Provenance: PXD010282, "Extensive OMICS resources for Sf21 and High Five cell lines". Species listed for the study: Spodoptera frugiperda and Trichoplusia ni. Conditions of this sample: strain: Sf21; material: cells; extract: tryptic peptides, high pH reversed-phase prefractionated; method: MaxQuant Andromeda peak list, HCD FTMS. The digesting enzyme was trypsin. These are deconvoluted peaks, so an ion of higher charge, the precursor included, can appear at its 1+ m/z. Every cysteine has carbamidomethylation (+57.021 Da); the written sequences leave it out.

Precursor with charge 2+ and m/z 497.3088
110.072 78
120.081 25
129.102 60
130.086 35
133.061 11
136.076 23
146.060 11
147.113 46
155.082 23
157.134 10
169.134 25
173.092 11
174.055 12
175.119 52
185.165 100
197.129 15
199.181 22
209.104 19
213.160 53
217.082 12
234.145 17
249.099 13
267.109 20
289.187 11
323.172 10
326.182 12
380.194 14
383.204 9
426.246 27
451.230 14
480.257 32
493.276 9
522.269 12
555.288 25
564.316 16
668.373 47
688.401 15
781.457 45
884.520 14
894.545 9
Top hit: VLILEHAAK (high); VLLLEHAAK (very low)
Mass alone cannot separate the I and L versions.
Molecular formula: C46H80N12O12 | Theoretical neutral mass: 992.6019 Da | Matched intensity: 62% | Cleavages seen: 7 of 8 | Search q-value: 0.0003 | Order taken from the database: none
Matched peaks, assuming the first:
* 110.072 = imm. H
* 129.102 = y(1)-H2O+
* 130.086 = y(1)-NH3+
* 147.113 = y(1)+
* 185.165 = a(2)+
* 209.104 = internal HA
* 213.160 = b(2)+
* 249.099 = internal EH-H2O
* 267.109 = internal EH
* 289.187 = y(3)+
* 380.194 = internal LEH
* 426.246 = y(4)+
* 451.230 = internal LEHA
* 493.276 = internal ILEH
* 555.288 = y(5)+
* 668.373 = y(6)+
* 781.457 = y(7)+
* 894.545 = y(8)+